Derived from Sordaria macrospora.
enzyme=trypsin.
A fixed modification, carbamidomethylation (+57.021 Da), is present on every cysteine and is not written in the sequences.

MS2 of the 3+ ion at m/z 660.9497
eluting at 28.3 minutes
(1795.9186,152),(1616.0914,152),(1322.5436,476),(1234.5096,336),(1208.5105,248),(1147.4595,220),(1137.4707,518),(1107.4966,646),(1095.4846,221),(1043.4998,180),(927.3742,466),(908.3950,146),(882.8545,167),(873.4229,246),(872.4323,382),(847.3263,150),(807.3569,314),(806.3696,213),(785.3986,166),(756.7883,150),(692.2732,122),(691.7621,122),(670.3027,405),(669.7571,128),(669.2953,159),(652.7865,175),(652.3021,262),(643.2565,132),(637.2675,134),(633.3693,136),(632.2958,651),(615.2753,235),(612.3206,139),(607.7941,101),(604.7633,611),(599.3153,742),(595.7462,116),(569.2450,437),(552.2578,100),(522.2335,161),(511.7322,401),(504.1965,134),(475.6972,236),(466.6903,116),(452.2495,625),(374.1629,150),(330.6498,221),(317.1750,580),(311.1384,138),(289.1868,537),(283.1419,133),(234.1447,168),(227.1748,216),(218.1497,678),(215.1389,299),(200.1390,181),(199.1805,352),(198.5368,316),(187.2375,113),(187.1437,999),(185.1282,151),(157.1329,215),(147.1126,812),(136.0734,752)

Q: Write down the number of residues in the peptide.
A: Length: 16 residues.

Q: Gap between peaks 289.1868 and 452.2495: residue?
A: Measured gap 163.0627 versus residue mass 163.0633: a match to tyrosine (Y).

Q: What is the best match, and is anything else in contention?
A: KACYHSSDCSWFYAAK
Est. probability: 99%
Next best: nothing close

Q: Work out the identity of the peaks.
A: 147.11 y1, 136.07 imm. Y, 599.32 y5, 218.15 y2, 452.25 y4, 289.19 y3, 872.43 y7, 1234.51 y10, 330.65 b5++, 200.14 b2, 785.40 y6, 756.79 b12-NH3++, 374.16 b6++, 643.26 b5-NH3, 691.76 b11++